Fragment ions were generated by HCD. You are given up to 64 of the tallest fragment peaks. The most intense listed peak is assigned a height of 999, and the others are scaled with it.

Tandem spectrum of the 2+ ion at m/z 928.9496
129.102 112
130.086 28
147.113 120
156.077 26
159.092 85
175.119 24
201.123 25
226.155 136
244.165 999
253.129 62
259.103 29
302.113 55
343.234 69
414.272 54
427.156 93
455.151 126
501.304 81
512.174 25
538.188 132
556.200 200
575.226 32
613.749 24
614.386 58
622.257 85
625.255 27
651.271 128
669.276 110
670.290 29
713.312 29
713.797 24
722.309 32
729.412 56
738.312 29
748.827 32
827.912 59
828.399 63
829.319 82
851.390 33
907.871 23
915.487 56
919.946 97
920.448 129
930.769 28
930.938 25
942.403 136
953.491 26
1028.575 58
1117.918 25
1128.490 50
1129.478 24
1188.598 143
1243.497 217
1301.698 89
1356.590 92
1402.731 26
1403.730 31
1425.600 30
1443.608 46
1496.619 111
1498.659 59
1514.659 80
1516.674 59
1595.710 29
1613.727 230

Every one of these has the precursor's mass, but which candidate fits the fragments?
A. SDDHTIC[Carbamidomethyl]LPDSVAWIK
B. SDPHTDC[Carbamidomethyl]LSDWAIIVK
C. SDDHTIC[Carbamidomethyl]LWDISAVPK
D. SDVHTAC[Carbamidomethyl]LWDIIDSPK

Answer: C
b and y ions that find a matching peak: 12 for A, 2 for B, 26 for C and 4 for D.

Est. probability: 99%
Identified fragments:
147.113,y_1
244.165,y_2
343.234,y_3
414.272,y_4
501.304,y_5
614.386,y_6
729.412,y_7
915.487,y_8
1028.575,y_9
1188.598,y_10
1301.698,y_11
1402.731,y_12
827.912,y_14++
455.151,b_4
556.200,b_5
669.276,b_6
829.319,b_7
942.403,b_8
1128.490,b_9
1243.497,b_10
622.257,b_10++
1356.590,b_11
1443.608,b_12
722.309,b_12++
1514.659,b_13
1613.727,b_14
129.102,y_1-H2O
130.086,y_1-NH3
226.155,y_2-H2O
538.188,b_5-H2O
651.271,b_6-H2O
1425.600,b_12-H2O
713.312,b_12-H2O++
1496.619,b_13-H2O
748.827,b_13-H2O++
1595.710,b_14-H2O
427.156,a_4
919.946,precursor-H2O++
920.448,precursor-NH3++
201.123,internal IS
302.113,internal WD
575.226,internal C[Carbamidomethyl]LWD
159.092,imm W
1403.730,y_12 isotope